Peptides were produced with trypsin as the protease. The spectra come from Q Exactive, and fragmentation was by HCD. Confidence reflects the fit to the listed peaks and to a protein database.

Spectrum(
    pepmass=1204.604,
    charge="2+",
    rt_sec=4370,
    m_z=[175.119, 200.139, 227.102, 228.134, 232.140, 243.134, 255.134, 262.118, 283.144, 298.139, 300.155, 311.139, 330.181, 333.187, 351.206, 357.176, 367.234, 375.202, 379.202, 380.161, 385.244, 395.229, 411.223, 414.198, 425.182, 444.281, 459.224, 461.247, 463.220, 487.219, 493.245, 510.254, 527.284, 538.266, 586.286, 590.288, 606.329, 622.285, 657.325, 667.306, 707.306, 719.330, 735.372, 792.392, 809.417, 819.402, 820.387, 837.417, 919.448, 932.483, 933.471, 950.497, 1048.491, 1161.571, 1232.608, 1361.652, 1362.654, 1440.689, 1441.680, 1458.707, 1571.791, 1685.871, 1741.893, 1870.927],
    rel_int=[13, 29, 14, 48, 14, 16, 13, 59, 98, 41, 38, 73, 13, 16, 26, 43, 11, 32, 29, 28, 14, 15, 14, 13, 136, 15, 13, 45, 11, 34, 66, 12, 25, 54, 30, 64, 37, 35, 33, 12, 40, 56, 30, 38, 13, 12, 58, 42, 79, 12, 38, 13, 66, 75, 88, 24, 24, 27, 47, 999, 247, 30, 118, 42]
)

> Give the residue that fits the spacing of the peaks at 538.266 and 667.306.
That is a gap of 129.040, so it matches glutamate (E) (residue mass 129.043).

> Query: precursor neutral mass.
That works out to 2407.193 Da: (m/z − 1.00728) × 2.

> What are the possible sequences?
YFNLEGLLPEAIESIEEQTGR
Confidence: confident, 99%
Next best: n/a

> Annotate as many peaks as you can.
175.12 y1, 232.14 y2, 333.19 y3, 461.25 y4, 590.29 y5, 719.33 y6, 919.45 y8, 1048.49 y9, 1161.57 y10, 1232.61 y11, 1361.65 y12, 1458.71 y13, 1571.79 y14, 1741.89 y16, 1870.93 y17, 311.14 b2, 425.18 b3, 538.27 b4, 667.31 b5, 837.42 b7, 950.50 b8, 1440.69 y13-H2O, 1441.68 y13-NH3, 707.31 b6-NH3, 819.40 b7-H2O, 820.39 b7-NH3, 932.48 b8-H2O, 933.47 b8-NH3, 283.14 a2, 809.42 a7, 200.14 int. NL-CO, 227.10 int. PE, 228.13 int. NL, 243.13 int. LE, 262.12 int. FN, 298.14 int. PEA, 300.16 int. LEG, 357.18 int. NLE, 375.20 int. FNL, 411.22 int. LPEA, 414.20 int. NLEG, 1362.65 y12 13C